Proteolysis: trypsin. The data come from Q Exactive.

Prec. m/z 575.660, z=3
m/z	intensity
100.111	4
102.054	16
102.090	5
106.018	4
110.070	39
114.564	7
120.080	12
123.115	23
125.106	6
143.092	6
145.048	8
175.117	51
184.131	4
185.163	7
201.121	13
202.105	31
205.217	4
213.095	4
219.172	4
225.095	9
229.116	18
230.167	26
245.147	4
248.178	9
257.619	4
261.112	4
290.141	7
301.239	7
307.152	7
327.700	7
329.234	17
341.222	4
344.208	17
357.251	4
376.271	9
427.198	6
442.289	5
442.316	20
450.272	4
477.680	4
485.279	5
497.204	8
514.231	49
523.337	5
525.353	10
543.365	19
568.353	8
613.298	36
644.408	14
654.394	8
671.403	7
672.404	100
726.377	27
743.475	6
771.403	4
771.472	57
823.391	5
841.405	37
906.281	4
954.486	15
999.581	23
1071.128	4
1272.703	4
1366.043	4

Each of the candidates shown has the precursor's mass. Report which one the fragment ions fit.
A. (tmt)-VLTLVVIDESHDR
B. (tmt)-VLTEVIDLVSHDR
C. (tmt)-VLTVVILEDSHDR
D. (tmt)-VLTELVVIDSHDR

The answer is B, (tmt)-VLTEVIDLVSHDR. Matches (b and y ions) = 8 for A, 16 for B, 8 for C and 10 for D.

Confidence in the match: 99%
Identified fragments:
102.05 → Imm-E
110.07 → Imm-H
175.12 → y1
201.12 → int. EV-CO
225.10 → int. SH
229.12 → int. EV
230.17 → cleaved tag
257.62 → y4(2+)
290.14 → y2
301.24 → a1
307.15 → y5(2+)
329.23 → b1
427.20 → y3
442.32 → b2
497.20 → y4-NH3
514.23 → y4
525.35 → b3-H2O
543.37 → b3
613.30 → y5
644.41 → a4
654.39 → b4-H2O
672.40 → b4
726.38 → y6
743.48 → a5
771.47 → b5
823.39 → y7-H2O
841.41 → y7
954.49 → y8
999.58 → b7